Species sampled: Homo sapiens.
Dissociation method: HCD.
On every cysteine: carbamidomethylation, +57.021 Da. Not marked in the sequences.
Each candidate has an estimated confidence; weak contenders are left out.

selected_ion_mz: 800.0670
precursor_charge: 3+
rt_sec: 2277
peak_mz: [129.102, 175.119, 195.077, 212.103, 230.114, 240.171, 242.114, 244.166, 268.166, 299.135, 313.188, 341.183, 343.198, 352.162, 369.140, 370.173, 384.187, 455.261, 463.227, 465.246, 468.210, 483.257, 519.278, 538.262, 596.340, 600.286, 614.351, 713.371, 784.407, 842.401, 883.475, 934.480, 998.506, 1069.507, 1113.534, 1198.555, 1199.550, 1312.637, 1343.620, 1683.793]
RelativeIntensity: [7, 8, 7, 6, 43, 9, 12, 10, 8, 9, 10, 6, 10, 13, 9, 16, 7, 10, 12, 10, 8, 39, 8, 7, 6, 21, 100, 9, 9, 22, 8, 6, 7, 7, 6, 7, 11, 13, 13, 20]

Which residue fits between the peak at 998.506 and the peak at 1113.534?
Observed 115.028, residue mass 115.027, matched to aspartate (D).

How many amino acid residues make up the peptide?
Residue count: 23.

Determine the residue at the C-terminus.
Arginine, written R.

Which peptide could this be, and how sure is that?
TQLTGTLPSGVTEDDVAIHSNSR (0.98)

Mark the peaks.
175.12	y1
212.10	b2-H2O
230.11	b2
242.11	PSG internal
341.18	PSGV internal
343.20	b3
463.23	y4
483.26	b5-H2O
600.29	y5
713.37	y6
784.41	y7
842.40	y16^2+
883.48	y8
998.51	y9
1113.53	y10
1343.62	y12
1683.79	y16

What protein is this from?
BCAS3 microtubule associated cell migration factor (BCAS3, Q9H6U6), residues 288 to 310.

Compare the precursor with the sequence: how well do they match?
m/z (calc) = 800.0663; error = +0.8 ppm.

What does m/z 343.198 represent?
The ion observed at m/z 343.198 is b3. It represents the first 3 residues (TQL), charge 1+.

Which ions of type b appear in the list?
b2 and b3.